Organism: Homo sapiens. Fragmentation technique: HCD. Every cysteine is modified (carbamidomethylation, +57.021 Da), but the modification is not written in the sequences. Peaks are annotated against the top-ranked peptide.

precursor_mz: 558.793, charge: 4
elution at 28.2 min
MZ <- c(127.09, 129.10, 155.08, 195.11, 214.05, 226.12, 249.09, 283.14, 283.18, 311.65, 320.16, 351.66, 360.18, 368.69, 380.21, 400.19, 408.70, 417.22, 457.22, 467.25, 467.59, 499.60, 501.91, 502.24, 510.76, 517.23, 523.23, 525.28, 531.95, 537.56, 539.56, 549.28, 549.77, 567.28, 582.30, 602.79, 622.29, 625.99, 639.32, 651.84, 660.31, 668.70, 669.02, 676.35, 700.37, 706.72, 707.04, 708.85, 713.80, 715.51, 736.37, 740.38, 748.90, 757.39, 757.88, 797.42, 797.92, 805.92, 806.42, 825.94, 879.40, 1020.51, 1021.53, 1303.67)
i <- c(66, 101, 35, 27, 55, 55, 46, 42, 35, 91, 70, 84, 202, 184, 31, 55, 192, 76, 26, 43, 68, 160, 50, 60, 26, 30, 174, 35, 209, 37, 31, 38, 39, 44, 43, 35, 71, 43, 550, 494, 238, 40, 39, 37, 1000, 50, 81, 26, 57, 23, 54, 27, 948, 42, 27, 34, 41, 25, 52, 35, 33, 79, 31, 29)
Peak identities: 1020.51 = y10, 510.76 = y10 2+, 651.84 = y13 2+ +PGK, 700.37 = y14 2+ +P, 467.25 = y14 3+, 748.90 = y15 2+ +P, 499.60 = y15 3+, 797.42 = y16 2+ +P, 531.95 = y16 3+, 825.94 = y17 2+ +G, 625.99 = y19 3+ +PQ, 668.70 = y20 3+ +K, 706.72 = y21 3+ +N, 582.30 = b6, 639.32 = b7 +G, 320.16 = b7 2+, 736.37 = b8 +P, 368.69 = b8 2+, 417.22 = b9 2+ +P, 129.10 = y1-H2O, 740.38 = y15-NH3 2+, 283.14 = b6-NH3 2+, 622.29 = b7-NH3, 311.65 = b7-NH3 2+, 360.18 = b8-NH3 2+, 408.70 = b9-NH3 2+, 457.22 = b10-NH3 2+, 127.09 = GP-CO internal, 155.08 = GP internal, 195.11 = PP internal, 226.12 = PQ internal, 283.18 = PGK internal, 467.59 = y14 3+ isotope, 797.92 = y16 2+ isotope
Possible peptides: {"GGNKPQGPPPPGKPQGPPPQGDK": "90%"}
Modified residues: none
Calculated monoisotopic mass: 2231.1447 Da